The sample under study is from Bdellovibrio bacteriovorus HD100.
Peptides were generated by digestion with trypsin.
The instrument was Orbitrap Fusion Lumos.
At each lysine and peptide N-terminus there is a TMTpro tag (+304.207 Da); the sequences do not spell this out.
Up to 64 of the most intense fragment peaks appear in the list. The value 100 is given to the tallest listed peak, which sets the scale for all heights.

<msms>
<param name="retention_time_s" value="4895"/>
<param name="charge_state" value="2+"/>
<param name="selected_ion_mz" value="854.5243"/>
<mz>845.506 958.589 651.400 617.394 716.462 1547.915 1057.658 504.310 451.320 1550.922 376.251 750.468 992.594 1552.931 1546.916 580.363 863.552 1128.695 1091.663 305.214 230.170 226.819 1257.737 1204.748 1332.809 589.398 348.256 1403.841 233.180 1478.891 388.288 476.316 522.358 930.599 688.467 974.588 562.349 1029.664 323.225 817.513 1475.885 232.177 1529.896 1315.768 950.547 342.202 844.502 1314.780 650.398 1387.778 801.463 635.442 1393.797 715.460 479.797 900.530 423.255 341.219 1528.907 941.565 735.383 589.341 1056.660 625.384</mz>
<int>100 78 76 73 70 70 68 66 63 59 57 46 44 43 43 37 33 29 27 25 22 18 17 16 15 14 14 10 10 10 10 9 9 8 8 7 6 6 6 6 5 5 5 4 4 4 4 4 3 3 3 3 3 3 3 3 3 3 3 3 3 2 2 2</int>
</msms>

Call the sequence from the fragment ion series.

The precursor appears at m/z 854.5243 with charge 2+; its neutral mass is 1707.034 Da.

In the y series, reading runs from the C-terminus and begins at water plus a proton (19.018):
y1 451.320: +432.302 = K(+304.21)
y2 580.363: +129.043 = E
y3 651.400: +71.037 = A
y4 750.468: +99.068 = V
y5 863.552: +113.084 = L/I
y6 992.594: +129.042 = E
y7 1091.663: +99.069 = V
y8 1204.748: +113.085 = L/I
y9 1332.809: +128.061 = Q
Last y ion to whole peptide (MH+): 375.23 = A with the terminal +304.21

b-ion series, N-terminus onward, starting at 1.007 (a proton):
b1 376.251: +375.244 = A with the terminal +304.21
b2 504.310: +128.059 = Q
b3 617.394: +113.084 = L/I
b4 716.462: +99.068 = V
b5 845.506: +129.044 = E
b6 958.589: +113.083 = L/I
b7 1057.658: +99.069 = V
b8 1128.695: +71.037 = A
b9 1257.737: +129.042 = E
End of the b ladder to MH+ - H2O: 432.29 = K(+304.21)

Spectrum assigned to AQLVELVAEK (calc. 1707.043 Da). The ladders do not distinguish L from I.

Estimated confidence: secure, 99%
Matched peaks:
ion	m/z
b5	845.506
b6	958.589
y3	651.400
b3	617.394
b4	716.462
b7	1057.658
b2	504.310
y1	451.320
b1	376.251
y4	750.468
y6	992.594
y2	580.363
y5	863.552
b8	1128.695
y7	1091.663
whole tag	305.214
b9	1257.737
y8	1204.748
y9	1332.809
a3	589.398
a1	348.256
a2	476.316
a6	930.599
a4	688.467
y6-H2O	974.588
y2-H2O	562.349
a7	1029.664
a5	817.513
y9-NH3	1315.768
int LVE	342.202
int QLV	341.219
b6-NH3	941.565